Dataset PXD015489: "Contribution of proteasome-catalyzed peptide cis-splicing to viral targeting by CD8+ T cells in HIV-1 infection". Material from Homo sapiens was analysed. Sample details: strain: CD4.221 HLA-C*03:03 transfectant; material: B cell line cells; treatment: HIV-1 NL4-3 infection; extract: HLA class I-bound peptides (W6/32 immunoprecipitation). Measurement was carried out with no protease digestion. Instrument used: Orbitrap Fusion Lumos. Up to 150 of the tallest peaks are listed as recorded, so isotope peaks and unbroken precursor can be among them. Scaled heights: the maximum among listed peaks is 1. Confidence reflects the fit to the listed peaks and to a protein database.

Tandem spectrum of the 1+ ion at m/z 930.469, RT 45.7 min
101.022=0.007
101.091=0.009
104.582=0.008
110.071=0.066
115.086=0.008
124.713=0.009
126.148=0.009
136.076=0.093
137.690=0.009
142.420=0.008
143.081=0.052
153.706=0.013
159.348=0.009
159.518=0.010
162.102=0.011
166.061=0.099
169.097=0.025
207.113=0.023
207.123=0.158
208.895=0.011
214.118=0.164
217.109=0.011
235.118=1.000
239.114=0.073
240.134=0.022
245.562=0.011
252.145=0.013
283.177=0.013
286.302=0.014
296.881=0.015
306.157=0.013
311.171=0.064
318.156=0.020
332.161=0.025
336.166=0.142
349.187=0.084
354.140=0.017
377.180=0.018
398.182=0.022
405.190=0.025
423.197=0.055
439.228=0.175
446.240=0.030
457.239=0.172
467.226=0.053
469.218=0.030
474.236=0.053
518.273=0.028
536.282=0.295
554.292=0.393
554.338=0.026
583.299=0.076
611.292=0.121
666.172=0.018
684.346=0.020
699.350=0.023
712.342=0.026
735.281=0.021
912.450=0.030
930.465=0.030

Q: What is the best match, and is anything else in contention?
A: AAAYPHTSL
Probability: 99%

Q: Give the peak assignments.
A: 110.071 (immonium H), 115.086 (a2), 136.076 (immonium Y), 143.081 (b2), 207.123 (internal PH-CO), 214.118 (b3), 235.118 (internal PH), 239.114 (internal HT), 318.156 (internal PHT-H2O), 332.161 (internal AYP), 336.166 (internal PHT), 349.187 (a4), 377.180 (b4), 398.182 (internal YPH), 423.197 (internal PHTS), 439.228 (y4-H2O), 446.240 (a5), 457.239 (y4), 469.218 (internal AYPH), 474.236 (b5), 536.282 (y5-H2O), 554.292 (y5), 583.299 (a6), 611.292 (b6), 684.346 (a7), 699.350 (y6-H2O), 712.342 (b7), 912.450 (precursor-H2O), 930.465 (precursor)

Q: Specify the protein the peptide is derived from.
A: Arginine-glutamic acid dipeptide repeats protein (RERE, Q9P2R6), residues 890 to 898.

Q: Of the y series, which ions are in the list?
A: y4 and y5.

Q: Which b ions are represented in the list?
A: b2, b3, b4, b5, b6 and b7.

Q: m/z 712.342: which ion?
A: The peak at m/z 712.342 belongs to b7, i.e. the first 7 residues (AAAYPHT), charge 1+.